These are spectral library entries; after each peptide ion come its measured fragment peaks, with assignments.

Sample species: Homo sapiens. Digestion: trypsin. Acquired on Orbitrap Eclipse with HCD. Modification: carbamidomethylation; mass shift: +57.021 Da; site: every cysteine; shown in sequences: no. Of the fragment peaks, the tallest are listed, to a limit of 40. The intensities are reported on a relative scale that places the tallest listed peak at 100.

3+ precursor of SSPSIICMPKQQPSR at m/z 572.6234
1245.631, 6
1244.639, 6 y10
1131.546, 22 y9
971.509, 15 y8
840.471, 57 y7
835.949, 6
771.403, 60 y13 2+
742.400, 6
735.857, 12
735.361, 9
727.865, 10 b13 2+
722.877, 96 y12 2+
713.873, 6 y12-H2O 2+
679.360, 54 y11 2+
670.836, 9
622.818, 49 y10 2+
615.323, 12 y5
569.806, 7
566.276, 28 y9 2+
541.281, 6
523.260, 12
522.924, 7
514.605, 100 y13 3+
486.261, 9 y8 2+
420.740, 11 y7 2+
359.205, 12 y3
298.177, 14 int. PSI
280.166, 11 int. PSI-H2O
274.121, 7 int. IC
226.155, 8 int. PK
201.123, 7 int. SI
185.092, 22 int. SP
175.071, 18 b2
173.129, 8 int. SI-CO
167.081, 6 int. SP-H2O
157.097, 11 int. SP-CO
147.076, 18 a2
129.102, 13
129.065, 7
110.071, 9
Confidence in the match: 99%

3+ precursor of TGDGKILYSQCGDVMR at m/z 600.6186
1228.552, 10 y10
1115.464, 15 y9
1098.443, 6 y9-NH3
952.401, 28 y8
865.370, 18 y7
850.407, 7
848.462, 14 b8
848.332, 12
822.398, 7
821.395, 7 y14 2+
809.910, 7
760.378, 14
759.877, 10
738.015, 8
737.312, 100 y6
735.369, 9 y12 2+
694.992, 6
685.391, 37 b7
678.320, 6
591.288, 7
577.279, 68 y5
572.306, 18 b6
554.295, 9 b6-H2O
534.263, 6
520.256, 10 y4
477.251, 6
471.257, 7
459.226, 9 b5
424.183, 12 y7-H2O 2+
405.230, 22 y3
369.158, 8 y6 2+
306.160, 9 y2
216.098, 10 int. SQ
186.124, 6 int. GK
175.119, 12 y1
159.076, 17 b2
136.076, 30 Imm-Y
133.043, 7 Imm-C(cam)
131.081, 10 a2
129.102, 7
Confidence in the match: 99%

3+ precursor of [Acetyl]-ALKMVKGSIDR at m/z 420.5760
905.487, 17 y8
774.444, 21 y7
703.874, 9
675.377, 30 y6
667.306, 6
660.358, 5
626.398, 15
585.344, 5 b5
573.835, 7 y10 2+
555.359, 10
547.284, 100 y5
530.260, 5 y5-NH3
529.272, 8 y5-H2O
517.293, 20 y9 2+
490.260, 15 y4
487.288, 7
486.274, 18 b4
468.264, 11 b4-H2O
453.248, 16 y8 2+
403.229, 13 y3
387.726, 5 y7 2+
387.205, 6
373.226, 5 int. LKM
359.210, 6 int. KMV
355.232, 6 b3
338.193, 14 y6 2+
329.679, 5 y6-NH3 2+
290.146, 8 y2
278.183, 5
273.119, 5 y2-NH3
242.186, 12 int. LK
215.139, 5
203.121, 9
187.144, 15
183.148, 5
175.118, 32 y1
136.075, 6
129.101, 96
120.080, 9
114.054, 6 b1
Confidence in the match: 99%

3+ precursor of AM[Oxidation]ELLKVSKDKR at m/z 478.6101
860.526, 4 y7
770.380, 32
732.440, 8 y6
682.399, 3
655.353, 100
633.368, 7 y5
617.836, 5
608.375, 18 y10 2+
599.370, 6 y10-H2O 2+
558.302, 23
543.853, 7 y9 2+
501.275, 6
492.293, 3
487.315, 4 y8 2+
472.919, 13
472.586, 11
457.278, 14 precursor-CH4SO 3+
455.266, 4
433.600, 5
414.248, 22
385.693, 10
376.688, 4
357.141, 6
328.181, 48
319.175, 6
303.215, 23 y2
302.136, 15
284.125, 3 b3-CH4SO
242.138, 4
242.112, 3
202.053, 5
187.108, 24
185.092, 5
175.119, 9 y1
159.113, 58
155.081, 10 b2-CH4SO
151.254, 5
151.203, 3
138.055, 15
129.102, 15
Confidence in the match: 99%